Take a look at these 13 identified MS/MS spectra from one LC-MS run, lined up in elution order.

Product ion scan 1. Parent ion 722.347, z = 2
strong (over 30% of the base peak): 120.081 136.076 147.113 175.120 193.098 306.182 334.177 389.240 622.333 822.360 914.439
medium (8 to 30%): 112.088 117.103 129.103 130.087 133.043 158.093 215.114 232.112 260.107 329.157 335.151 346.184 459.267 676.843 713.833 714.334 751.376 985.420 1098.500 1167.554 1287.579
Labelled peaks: y1 175.120, y3 346.184, y4 459.267, y5 622.333, y6 751.376, y7 914.439, b2 260.107, b6 822.360, b7 985.420, b8 1098.500, y1-NH3 158.093, y2-NH3 215.114, y3-NH3 329.157, y9-NH3 1167.554, a2 232.112, precursor-NH3 2+ 713.833, immonium R-NH3 112.088, immonium C(cam) 133.043, immonium Y 136.076, precursor-NH3 2+ isotope 714.334
Sequence: VC[Carbamidomethyl]NRYEYLNGR (0.99)

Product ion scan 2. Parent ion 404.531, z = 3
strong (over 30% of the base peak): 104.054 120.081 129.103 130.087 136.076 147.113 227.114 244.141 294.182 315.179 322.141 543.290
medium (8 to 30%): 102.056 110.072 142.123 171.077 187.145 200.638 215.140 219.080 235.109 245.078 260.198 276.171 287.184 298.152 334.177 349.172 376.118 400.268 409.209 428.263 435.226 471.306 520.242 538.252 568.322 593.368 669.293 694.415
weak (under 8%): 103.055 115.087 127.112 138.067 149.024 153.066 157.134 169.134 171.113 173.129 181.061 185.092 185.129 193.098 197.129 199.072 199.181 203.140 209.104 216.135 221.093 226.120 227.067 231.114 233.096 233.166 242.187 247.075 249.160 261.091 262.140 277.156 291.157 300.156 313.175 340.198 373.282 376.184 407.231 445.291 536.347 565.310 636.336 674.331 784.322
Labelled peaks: y1 147.113, y2 294.182, y3 409.209, y4 538.252, y5 669.293, y6 784.322, b2 244.141, b3 315.179, b4 428.263, b5 543.290, b6 674.331, y1-H2O 129.103, y1-NH3 130.087, y2-H2O 276.171, y2-NH3 277.156, y4-H2O 520.242, b2-NH3 227.114, b3-NH3 298.152, a3 287.184, a4 400.268, internal AL-CO 157.134, internal AL 185.129, internal DM-CO 219.080, internal ED-H2O 227.067, internal ME-CO 233.096, internal ED 245.078, internal DM 247.075, internal ME 261.091, internal ALD 300.156, internal DME 376.118, immonium E 102.056, immonium M 104.054, immonium F 120.081
Sequence: SRALDMEDFK (0.99)

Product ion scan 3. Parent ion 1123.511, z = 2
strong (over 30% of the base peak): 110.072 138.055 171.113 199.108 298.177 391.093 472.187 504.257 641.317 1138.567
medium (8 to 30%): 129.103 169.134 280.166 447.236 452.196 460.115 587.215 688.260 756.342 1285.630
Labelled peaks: y3 447.236, y4 504.257, y5 641.317, y6 756.342, y10 1138.567, y11 1285.630, b2 199.108, b3 298.177, b6 688.260, y1-H2O 129.103, b3-H2O 280.166, a2 171.113, internal C[Carbamidomethyl]DD 391.093, internal PVC[Carbamidomethyl]D 472.187, internal PVC[Carbamidomethyl]DD 587.215, immonium H 110.072
Sequence: TPVC[Carbamidomethyl]DDC[Carbamidomethyl]IFPATIDHGHYK (0.99)

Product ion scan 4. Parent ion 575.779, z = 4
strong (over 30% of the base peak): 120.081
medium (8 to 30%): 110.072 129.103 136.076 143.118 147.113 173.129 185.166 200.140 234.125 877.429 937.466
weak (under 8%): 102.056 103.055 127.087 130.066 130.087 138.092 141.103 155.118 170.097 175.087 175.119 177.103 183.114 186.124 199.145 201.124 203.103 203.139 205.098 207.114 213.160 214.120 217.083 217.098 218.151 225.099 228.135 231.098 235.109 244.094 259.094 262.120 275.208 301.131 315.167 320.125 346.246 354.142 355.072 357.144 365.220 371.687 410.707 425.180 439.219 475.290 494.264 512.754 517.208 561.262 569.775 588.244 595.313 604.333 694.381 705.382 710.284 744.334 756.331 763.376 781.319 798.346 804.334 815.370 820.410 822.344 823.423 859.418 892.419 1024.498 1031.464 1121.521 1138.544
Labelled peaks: y1 147.113, y2 275.208, y3 346.246, y4 475.290, y5 604.333, y6 705.382, y7 820.410, y7 2+ 410.707, y8 877.429, y8 2+ 439.219, y9 1024.498, y9 2+ 512.754, y10 1138.544, y10 2+ 569.775, b2 228.135, b6 744.334, b7 815.370, y1-H2O 129.103, y1-NH3 130.087, y8-H2O 859.418, y10-NH3 1121.521, y10-NH3 2+ 561.262, b9-H2O 1031.464, a2 200.140, internal SI-CO 173.129, internal FG-CO 177.103, internal SI-H2O 183.114, internal SI 201.124, internal TE-CO 203.103, internal FG 205.098, internal FS-CO 207.114, internal SE 217.083, internal FS-H2O 217.098, internal HS 225.099, internal TE 231.098, internal NF-CO 234.125, internal FS 235.109, internal EE 259.094, internal NF 262.120, internal YH 301.131, internal SIN 315.167, internal FGD 320.125, internal HSE 354.142, internal HSEA 425.180, internal YHSE 517.208, immonium E 102.056, immonium H 110.072, immonium F 120.081, immonium Y 136.076
Sequence: NLYHSEAFSINFGDTEEAKK (0.99)

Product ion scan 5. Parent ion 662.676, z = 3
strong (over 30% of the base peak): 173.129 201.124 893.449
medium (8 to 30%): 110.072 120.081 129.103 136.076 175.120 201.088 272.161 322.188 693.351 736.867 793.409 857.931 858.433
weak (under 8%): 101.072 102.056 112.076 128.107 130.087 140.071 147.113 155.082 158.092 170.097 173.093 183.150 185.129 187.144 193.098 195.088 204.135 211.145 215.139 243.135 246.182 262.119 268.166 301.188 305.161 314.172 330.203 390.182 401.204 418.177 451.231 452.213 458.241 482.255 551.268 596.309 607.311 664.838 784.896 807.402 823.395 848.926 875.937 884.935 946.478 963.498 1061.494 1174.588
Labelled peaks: y1 175.120, y2 322.188, y3 451.231, y6 807.402, y7 963.498, y7 2+ 482.255, y9 2+ 596.309, y10 2+ 664.838, y11 2+ 693.351, y12 2+ 736.867, y13 2+ 793.409, y14 2+ 857.931, y15 2+ 893.449, b2 201.124, b3 272.161, b4 401.204, y1-NH3 158.092, y2-NH3 305.161, y7-NH3 946.478, y8-NH3 1061.494, y9-NH3 1174.588, y13-NH3 2+ 784.896, y14-H2O 2+ 848.926, y15-NH3 2+ 884.935, a2 173.129, internal AE-CO 173.093, internal LA 185.129, internal GH 195.088, internal AE 201.088, internal EL-CO 215.139, internal EL 243.135, internal LAE 314.172, immonium Q 101.072, immonium E 102.056, immonium H 110.072, immonium F 120.081, y14 2+ isotope 858.433
Sequence: SLAELSGHLDRQVEEFR (0.99)

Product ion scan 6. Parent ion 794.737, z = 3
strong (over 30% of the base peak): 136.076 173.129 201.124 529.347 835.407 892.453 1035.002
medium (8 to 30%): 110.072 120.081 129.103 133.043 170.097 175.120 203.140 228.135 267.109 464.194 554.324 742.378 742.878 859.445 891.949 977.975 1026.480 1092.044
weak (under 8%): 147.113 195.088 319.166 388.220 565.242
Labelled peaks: y1 175.120, y4 529.347, y9 2+ 554.324, y12 2+ 742.378, y14 2+ 835.407, y15 2+ 891.949, y17 2+ 977.975, y18 2+ 1035.002, b2 201.124, y18-NH3 2+ 1026.480, a2 173.129, internal LN 228.135, immonium H 110.072, immonium C(cam) 133.043, y12 2+ isotope 742.878, y15 2+ isotope 892.453
Sequence: SLLNGDIGEC[Carbamidomethyl]TDRAHVDIQLR (0.90)

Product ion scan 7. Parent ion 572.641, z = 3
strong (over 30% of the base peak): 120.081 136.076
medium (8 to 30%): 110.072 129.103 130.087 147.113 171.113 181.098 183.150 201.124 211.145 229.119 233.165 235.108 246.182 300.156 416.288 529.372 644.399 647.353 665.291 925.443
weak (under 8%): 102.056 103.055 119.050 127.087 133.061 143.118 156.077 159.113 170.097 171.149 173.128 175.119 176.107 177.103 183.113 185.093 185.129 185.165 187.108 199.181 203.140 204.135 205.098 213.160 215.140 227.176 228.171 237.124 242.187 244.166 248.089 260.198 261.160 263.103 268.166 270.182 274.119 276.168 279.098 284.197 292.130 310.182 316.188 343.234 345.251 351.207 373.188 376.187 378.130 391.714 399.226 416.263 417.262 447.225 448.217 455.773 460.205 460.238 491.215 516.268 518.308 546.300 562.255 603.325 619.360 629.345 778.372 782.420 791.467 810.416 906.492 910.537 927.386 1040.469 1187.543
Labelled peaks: y1 147.113, y2 246.182, y3 345.251, y3 2+ 173.128, y4 416.288, y5 529.372, y6 644.399, y7 791.467, y8 906.492, b2 261.160, b3 417.262, b4 546.300, b5 647.353, b6 810.416, b7 925.443, b9 1187.543, y1-H2O 129.103, y1-NH3 130.087, y2-H2O 228.171, b5-H2O 629.345, a2 233.165, a4 518.308, a5 619.360, a6 782.420, internal AV-CO 143.118, internal AV 171.113, internal IA 185.129, internal DI-CO 201.124, internal DI 229.119, internal DF-CO 235.108, internal DF 263.103, internal AVV 270.182, internal YD 279.098, internal IAV 284.197, internal DIA 300.156, internal FDI 376.187, internal DFD 378.130, internal DIAV 399.226, internal FDIA 447.225, internal DFDI 491.215, immonium E 102.056, immonium F 120.081, immonium Y 136.076
Sequence: FIRETYDFDIAVVK (0.99)

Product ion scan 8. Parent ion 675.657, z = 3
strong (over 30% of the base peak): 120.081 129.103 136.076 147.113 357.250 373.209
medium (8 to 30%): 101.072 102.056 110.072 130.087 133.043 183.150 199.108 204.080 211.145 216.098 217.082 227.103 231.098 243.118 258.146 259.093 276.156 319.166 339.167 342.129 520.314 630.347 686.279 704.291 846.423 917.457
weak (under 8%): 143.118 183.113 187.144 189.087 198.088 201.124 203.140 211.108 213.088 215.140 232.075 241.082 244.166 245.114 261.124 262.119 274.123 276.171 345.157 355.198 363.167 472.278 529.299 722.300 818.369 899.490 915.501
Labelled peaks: y1 147.113, y2 276.156, y3 373.209, y4 472.278, y5 529.299, y6 630.347, y8 846.423, y9 917.457, b2 259.093, b6 722.300, y1-H2O 129.103, y1-NH3 130.087, y2-H2O 258.146, y3-H2O 355.198, b2-H2O 241.082, b3-H2O 342.129, b6-H2O 704.291, a1 102.056, a2 231.098, internal TL-CO 187.144, internal SE-CO 189.087, internal NT-H2O 198.088, internal PE-CO 199.108, internal C[Carbamidomethyl]A-CO 204.080, internal TL 215.140, internal NT 216.098, internal SE 217.082, internal PE 227.103, internal C[Carbamidomethyl]A 232.075, internal FN 262.119, internal LC[Carbamidomethyl] 274.123, internal LC[Carbamidomethyl]A 345.157, internal TFN 363.167, immonium F 120.081, immonium C(cam) 133.043
Sequence: EETFNTLLC[Carbamidomethyl]ASETGVPEK (0.99)

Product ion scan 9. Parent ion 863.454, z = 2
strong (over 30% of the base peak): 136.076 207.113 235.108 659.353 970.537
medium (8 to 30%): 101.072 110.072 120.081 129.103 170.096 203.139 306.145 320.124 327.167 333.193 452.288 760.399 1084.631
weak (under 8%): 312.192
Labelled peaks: y2 333.193, y5 659.353, y6 760.399, y8 970.537, b2 235.108, b3 306.145, y1-H2O 129.103, a2 207.113, internal PLT 312.192, internal PTQ 327.167, immonium Q 101.072, immonium Y 136.076
Sequence: YAASSYLPLTPTQWK (0.90)

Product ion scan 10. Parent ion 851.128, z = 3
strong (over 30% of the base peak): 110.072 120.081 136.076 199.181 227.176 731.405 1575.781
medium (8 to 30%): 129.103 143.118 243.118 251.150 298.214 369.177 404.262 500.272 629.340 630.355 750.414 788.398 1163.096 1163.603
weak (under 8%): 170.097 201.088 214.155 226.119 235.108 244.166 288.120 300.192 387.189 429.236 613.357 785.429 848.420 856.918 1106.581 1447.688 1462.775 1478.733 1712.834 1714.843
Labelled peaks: y3 404.262, y5 630.355, y6 731.405, y9 1106.581, y12 1478.733, y13 1575.781, y13 2+ 788.398, y14 1712.834, y14 2+ 856.918, y20 2+ 1163.096, b2 227.176, b3 298.214, b6 613.357, y1-H2O 129.103, y14-NH3 2+ 848.420, a2 199.181, internal AE 201.088, internal IH 251.150, internal AES 288.120, internal SVI 300.192, internal AESV 387.189, internal ESVI 429.236, immonium H 110.072, immonium F 120.081, y20 2+ isotope 1163.603
Sequence: LIAESVIIHPGWEFLDTPETRK (0.90)

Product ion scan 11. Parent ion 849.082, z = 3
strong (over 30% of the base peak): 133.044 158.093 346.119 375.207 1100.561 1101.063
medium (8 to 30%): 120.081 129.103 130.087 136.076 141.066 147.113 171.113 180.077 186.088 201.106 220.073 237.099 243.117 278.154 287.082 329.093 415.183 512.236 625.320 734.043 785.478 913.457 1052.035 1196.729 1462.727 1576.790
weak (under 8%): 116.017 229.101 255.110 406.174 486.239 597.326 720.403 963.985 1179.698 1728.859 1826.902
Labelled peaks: y1 147.113, y2 278.154, y3 375.207, y12 1462.727, y18 2+ 1052.035, y19 2+ 1100.561, y19 3+ 734.043, b2 186.088, b3 346.119, y1-H2O 129.103, y1-NH3 130.087, y4-H2O 486.239, b3-NH3 329.093, a2 158.093, internal LG 171.113, internal PM-CO 201.106, internal PM 229.101, internal PTSE 415.183, internal PPTSE 512.236, internal PPTSEL 625.320, immonium F 120.081, immonium C(cam) 133.044, y19 2+ isotope 1101.063
Sequence: NAC[Carbamidomethyl]PPTSELLGSPDRLFWEPMK (0.90)

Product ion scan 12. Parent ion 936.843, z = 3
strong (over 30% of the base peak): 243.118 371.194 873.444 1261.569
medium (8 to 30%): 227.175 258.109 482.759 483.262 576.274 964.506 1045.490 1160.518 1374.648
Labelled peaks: y5 576.274, y8 873.444, y10 1045.490, y11 1160.518, y12 1261.569, y13 1374.648, b2 258.109, b3 371.194, b10-H2O 964.506, internal LL 227.175
Sequence: QELLPAGSVSLIILLTDGDPTVGETNR (0.90)

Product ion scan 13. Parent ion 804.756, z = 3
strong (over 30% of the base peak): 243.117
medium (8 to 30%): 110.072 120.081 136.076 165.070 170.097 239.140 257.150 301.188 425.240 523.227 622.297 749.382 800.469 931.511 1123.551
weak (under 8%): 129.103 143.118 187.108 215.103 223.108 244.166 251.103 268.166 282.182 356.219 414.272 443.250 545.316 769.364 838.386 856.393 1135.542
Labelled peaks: y2 244.166, y3 301.188, y4 414.272, y5 545.316, y8 800.469, y9 931.511, b5 523.227, b6 622.297, b7 769.364, b8 856.393, b11 1123.551, y1-H2O 129.103, b8-H2O 838.386, internal PLG 268.166, immonium H 110.072, immonium F 120.081
Sequence: HDGNVVFSPLGLSSAMAALMLGPK (0.90)

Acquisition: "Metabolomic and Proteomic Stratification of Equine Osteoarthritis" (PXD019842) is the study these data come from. Origin (species): Equus caballus. The sample: material: synovial fluid; extract: ProteoMiner depleted. The digesting enzyme was trypsin. Tandem mass spectra were obtained on Q Exactive.